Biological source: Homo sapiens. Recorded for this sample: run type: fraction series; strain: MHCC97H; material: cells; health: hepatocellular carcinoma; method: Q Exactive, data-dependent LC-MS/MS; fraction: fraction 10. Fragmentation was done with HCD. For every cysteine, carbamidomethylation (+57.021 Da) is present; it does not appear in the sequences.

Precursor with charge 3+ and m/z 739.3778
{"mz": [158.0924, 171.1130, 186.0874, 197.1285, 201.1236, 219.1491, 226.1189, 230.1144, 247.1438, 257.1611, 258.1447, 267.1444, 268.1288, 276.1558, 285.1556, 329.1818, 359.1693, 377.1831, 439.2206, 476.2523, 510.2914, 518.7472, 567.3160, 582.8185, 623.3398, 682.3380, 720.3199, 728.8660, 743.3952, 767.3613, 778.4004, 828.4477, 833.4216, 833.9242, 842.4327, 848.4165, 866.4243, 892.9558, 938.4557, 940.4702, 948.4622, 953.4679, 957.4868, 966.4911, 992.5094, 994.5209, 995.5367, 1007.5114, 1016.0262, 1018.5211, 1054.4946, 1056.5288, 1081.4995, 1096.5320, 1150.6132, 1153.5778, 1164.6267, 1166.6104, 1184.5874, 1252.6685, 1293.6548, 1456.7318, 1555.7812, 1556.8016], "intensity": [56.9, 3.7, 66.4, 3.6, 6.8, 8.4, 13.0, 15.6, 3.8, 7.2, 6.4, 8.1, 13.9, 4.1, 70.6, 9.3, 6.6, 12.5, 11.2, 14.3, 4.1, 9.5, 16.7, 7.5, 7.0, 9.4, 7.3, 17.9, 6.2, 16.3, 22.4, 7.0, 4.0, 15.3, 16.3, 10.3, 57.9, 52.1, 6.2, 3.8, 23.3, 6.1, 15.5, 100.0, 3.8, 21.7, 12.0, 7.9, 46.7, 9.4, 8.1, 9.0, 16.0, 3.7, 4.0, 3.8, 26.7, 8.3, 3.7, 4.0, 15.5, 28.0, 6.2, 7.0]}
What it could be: {"NAVFTQVYEGLKPSDKYEK": 0.99}
Chemical formula: C101H154N24O32
Monoisotopic mass: 2215.1161 Da
Precursor error: -2.0 ppm
Explained intensity: 78%
From protein: E3 ubiquitin-protein ligase HECTD3 (HECTD3, Q5T447)
Precursor neutral mass: 2215.112 Da
Peak labels:
- a2, 158.0924
- internal-AV, 171.1130
- b2, 186.0874
- internal-VF-CO, 219.1491
- internal-TQ, 230.1144
- internal-VF, 247.1438
- a3, 257.1611
- y2-H2O, 258.1447
- b3-H2O, 267.1444
- b3-NH3, 268.1288
- y2, 276.1558
- b3, 285.1556
- internal-TQV, 329.1818
- internal-FTQ-H2O, 359.1693
- internal-FTQ, 377.1831
- y3, 439.2206
- internal-VFTQ, 476.2523
- y4, 567.3160
- y10++, 582.8185
- y5, 682.3380
- internal-PSDKYE, 720.3199
- y12++, 728.8660
- y13++, 778.4004
- y14-H2O++, 833.4216
- y14-NH3++, 833.9242
- y14++, 842.4327
- y7-H2O, 848.4165
- y7, 866.4243
- y15++, 892.9558
- y16-H2O++, 957.4868
- y16++, 966.4911
- y8, 994.5209
- y17-NH3++, 1007.5114
- y17++, 1016.0262
- y10, 1164.6267
- y12, 1456.7318